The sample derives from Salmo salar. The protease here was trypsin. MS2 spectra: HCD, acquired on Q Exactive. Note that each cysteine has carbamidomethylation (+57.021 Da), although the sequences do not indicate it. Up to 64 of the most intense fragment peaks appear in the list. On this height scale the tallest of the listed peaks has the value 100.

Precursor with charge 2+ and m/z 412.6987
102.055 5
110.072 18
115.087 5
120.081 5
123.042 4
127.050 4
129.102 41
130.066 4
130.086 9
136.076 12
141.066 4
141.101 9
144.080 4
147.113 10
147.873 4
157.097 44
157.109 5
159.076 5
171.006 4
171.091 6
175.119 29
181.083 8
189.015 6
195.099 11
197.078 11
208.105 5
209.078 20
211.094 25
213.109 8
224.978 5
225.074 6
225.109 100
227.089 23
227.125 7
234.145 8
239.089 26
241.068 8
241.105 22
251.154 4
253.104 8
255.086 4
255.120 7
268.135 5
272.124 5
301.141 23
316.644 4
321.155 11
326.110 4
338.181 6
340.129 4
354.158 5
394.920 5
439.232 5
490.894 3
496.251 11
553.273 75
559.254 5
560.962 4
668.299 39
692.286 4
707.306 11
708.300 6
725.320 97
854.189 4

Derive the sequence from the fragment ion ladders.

Precursor at m/z 412.6987 and 2+, hence neutral mass 823.383 Da.

y series, C-terminal end first, starting from the mass of water plus a proton (19.018):
y1 175.119: +156.101 = R
y2 338.181: +163.062 = Y
y3 439.232: +101.051 = T
y4 496.251: +57.019 = G
y5 553.273: +57.022 = G
y6 668.299: +115.026 = a mass that would fit D
y7 725.320: +57.021 = G
From the last y ion up to MH+: 99.07 = V

The b series is read from the N-terminus and starts from a proton (1.007):
b(n) 157.097: +156.090 = perhaps R, or G + V (order unknown)
b(n) 272.124: +115.027 = a mass that would fit D

What the steps support is VG[115.027]GGTYR; they leave the rest open.

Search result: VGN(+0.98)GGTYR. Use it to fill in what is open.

N(+0.98) accounts for the 115.027 gap (calc. 115.027).
Whole peptide: calculated 823.382 Da, measured 823.383.

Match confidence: 0.99
Annotated peaks: 129.102 (a2+) | 136.076 (Y immonium) | 141.066 (internal-GT-H2O) | 157.097 (b2+) | 157.109 (y1-H2O+) | 159.076 (internal-GT) | 175.119 (y1+) | 268.135 (y5-H2O++) | 272.124 (b3+) | 321.155 (y2-NH3+) | 338.181 (y2+) | 354.158 (y7-H2O++) | 439.232 (y3+) | 496.251 (y4+) | 553.273 (y5+) | 668.299 (y6+) | 707.306 (y7-H2O+) | 708.300 (y7-NH3+) | 725.320 (y7+)